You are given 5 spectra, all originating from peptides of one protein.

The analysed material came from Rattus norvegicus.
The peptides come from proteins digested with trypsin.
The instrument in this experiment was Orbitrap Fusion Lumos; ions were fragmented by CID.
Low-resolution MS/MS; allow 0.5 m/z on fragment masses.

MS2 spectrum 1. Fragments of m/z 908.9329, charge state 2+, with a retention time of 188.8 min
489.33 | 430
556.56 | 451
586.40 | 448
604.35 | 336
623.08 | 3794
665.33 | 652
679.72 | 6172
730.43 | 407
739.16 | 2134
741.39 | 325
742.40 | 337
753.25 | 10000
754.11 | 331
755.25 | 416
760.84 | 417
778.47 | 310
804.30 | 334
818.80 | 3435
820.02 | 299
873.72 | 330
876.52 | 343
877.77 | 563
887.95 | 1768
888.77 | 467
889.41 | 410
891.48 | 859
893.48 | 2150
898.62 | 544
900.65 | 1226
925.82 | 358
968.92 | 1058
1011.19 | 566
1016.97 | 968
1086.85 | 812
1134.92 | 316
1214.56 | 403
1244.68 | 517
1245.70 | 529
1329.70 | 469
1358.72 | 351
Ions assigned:
* 604.35 = b4
* 741.39 = b5 +H
* 1244.68 = b10
* 623.08 = b10^2
* 679.72 = b11^2 +L
* 753.25 = b12^2 +F
* 818.80 = b13^2 +M
* 586.40 = b4-H2O
Putative peptide: (+229.16)-DGTTHSTSLDLFMY
Chance of being right: 0.99

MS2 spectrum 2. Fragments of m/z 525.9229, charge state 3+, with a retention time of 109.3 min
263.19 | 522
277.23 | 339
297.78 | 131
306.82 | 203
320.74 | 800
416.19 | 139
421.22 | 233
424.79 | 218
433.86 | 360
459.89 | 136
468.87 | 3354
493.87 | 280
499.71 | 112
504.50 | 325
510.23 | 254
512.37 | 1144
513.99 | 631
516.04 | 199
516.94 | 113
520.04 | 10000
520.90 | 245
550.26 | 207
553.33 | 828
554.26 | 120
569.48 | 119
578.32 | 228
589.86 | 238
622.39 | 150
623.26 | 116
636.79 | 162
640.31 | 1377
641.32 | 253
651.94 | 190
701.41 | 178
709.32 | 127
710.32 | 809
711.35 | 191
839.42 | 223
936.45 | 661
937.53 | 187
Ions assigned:
* 421.22 = y3 +FVR
* 550.26 = y4 +E
* 710.32 = y5 +C(+57.02)
* 839.42 = y6 +E
* 936.45 = y7 +P
* 468.87 = y7^2
* 512.37 = y8^2 +S
* 553.33 = b2 +(+229.16)-WH
* 277.23 = b2^2
* 640.31 = b3 +S
* 320.74 = b3^2
* 433.86 = b5^2 +PE
* 513.99 = b6^2 +C(+57.02)
* 578.32 = b7^2 +E
* 424.79 = b5-H2O^2
* 520.04 = p-H2O^3
* 554.26 = b2 M+1
* 641.32 = b3 M+1
* 711.35 = y5 M+1
* 937.53 = y7 M+1
Putative peptide: (+229.16)-WHSPEC(+57.02)EFVR
Chance of being right: 0.99

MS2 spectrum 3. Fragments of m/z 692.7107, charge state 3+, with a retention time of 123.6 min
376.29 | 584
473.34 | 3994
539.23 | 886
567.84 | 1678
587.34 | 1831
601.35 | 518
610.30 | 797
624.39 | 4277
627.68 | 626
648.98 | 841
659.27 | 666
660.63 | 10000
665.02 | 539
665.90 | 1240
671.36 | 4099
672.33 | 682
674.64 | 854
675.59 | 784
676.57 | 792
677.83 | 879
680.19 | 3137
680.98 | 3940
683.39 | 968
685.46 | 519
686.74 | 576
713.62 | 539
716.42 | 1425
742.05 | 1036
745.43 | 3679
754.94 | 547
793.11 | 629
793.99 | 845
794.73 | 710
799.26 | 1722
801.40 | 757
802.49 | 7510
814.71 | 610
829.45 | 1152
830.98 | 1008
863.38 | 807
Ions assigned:
* 376.29 = y1 +K(+229.16)
* 473.34 = y2 +P
* 587.34 = y3 +N
* 716.42 = y4 +E
* 829.45 = y5 +L
* 539.23 = b7^2
* 567.84 = b8^2 +G
* 624.39 = b9^2 +I
* 680.98 = b10^2 +L
* 745.43 = b11^2 +E
* 802.49 = b12^2 +N
Putative peptide: (+229.16)-M(+15.99)HISYEAGILENPK(+229.16)
Chance of being right: 0.99

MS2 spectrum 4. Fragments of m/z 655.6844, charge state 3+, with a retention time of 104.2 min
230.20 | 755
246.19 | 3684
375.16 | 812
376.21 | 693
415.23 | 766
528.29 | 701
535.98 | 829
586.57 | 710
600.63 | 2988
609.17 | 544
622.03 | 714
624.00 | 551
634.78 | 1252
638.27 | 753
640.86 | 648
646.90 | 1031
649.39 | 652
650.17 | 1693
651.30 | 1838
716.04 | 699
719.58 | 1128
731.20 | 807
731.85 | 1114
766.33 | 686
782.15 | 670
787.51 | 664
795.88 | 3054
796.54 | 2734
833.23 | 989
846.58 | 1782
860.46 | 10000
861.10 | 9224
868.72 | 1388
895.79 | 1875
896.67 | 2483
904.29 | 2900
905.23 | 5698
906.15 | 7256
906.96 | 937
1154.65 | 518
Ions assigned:
* 246.19 = y2 +AR
* 375.16 = y3 +E
* 651.30 = y5 +FE
* 766.33 = y6 +D
* 719.58 = y10^2
* 833.23 = y12^2 +NI
* 415.23 = b2 +(+229.16)-AN
* 528.29 = b3 +I
* 535.98 = b6^2 +GQK(+229.16)
* 600.63 = b7^2 +E
* 731.85 = b9^2 +DF
* 795.88 = b10^2 +E
* 860.46 = b11^2 +E
* 895.79 = b12^2 +A
Putative peptide: (+229.16)-ANIGQK(+229.16)EDFEEAR
Chance of being right: 0.99

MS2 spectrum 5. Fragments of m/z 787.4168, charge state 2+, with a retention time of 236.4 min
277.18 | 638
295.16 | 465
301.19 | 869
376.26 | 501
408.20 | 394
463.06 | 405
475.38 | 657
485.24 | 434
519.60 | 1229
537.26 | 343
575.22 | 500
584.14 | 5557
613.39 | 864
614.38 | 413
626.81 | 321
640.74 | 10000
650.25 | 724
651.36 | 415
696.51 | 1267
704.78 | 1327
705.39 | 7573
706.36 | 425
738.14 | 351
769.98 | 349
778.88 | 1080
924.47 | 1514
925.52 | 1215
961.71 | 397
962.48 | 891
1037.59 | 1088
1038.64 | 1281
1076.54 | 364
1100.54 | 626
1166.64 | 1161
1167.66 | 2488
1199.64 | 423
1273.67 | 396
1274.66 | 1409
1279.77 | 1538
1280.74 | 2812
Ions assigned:
* 295.16 = y2 +EF
* 408.20 = y3 +I
* 537.26 = y4 +E
* 650.25 = y5 +L
* 1273.67 = y11
* 301.19 = b1 +(+229.16)-A
* 613.39 = b4 +PNT
* 924.47 = b7 +PDV
* 1037.59 = b8 +L
* 1166.64 = b9 +E
* 1279.77 = b10 +I
* 277.18 = y2-H2O
* 614.38 = b4 M+1
Putative peptide: (+229.16)-APNTPDVLEIEF
Chance of being right: 0.99

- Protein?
  Argininosuccinate synthase (Ass1, P09034).

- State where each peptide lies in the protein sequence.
  ANIGQKEDFEEAR (36-48), MHISYEAGILENPK (186-199), APNTPDVLEIEF (216-227), DGTTHSTSLDLFMY (240-253), WHSPECEFVR (326-335).

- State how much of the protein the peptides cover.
  They account for 63 of the protein's 412 residues (15%).